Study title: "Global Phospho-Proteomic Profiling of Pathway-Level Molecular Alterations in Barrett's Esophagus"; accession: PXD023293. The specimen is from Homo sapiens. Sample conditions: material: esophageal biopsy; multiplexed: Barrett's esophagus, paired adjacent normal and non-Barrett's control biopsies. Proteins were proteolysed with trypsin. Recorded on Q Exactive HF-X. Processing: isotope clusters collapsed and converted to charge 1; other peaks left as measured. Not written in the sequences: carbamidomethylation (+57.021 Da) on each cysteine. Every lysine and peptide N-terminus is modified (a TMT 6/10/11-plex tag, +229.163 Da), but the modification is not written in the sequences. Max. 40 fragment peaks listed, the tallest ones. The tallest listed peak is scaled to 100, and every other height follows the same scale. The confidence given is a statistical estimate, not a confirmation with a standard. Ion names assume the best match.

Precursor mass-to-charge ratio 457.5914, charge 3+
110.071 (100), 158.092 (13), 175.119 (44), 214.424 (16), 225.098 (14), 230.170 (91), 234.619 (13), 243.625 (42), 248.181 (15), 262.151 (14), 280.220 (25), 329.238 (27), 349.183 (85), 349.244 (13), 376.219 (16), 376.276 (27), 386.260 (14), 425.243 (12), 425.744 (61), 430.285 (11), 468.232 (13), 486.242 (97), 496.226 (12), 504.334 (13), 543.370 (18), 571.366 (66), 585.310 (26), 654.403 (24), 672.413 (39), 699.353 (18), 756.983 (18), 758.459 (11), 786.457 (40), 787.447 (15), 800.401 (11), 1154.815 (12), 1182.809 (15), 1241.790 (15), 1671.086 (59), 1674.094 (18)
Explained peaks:
110.071  immonium H
486.242  y4+
230.170  cleaved tag
349.183  y3+
571.366  b3+
175.119  y1+
243.625  y4++
786.457  b5+
672.413  b4+
329.238  b1+
585.310  y5+
654.403  b4-H2O+
699.353  y6+
543.370  a3+
225.098  int(HS)
262.151  y2+
468.232  y4-H2O+
234.619  y4-H2O++
158.092  y1-NH3+
758.459  a5+
800.401  y7+
430.285  a2+
Putative peptide: VEITNVHSSR, probability 99%
Modified residues: only the fixed ones
Monoisotopic mass: 1369.7517 Da
Mass error: +0.5 ppm
Matched intensity: 69%
Bond coverage: 8 of 9
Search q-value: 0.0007
From protein: Tudor domain-containing protein 7 (TDRD7, Q8NHU6)
Observed mass: 1369.752 Da
Residues whose order the peaks leave open: E2-I3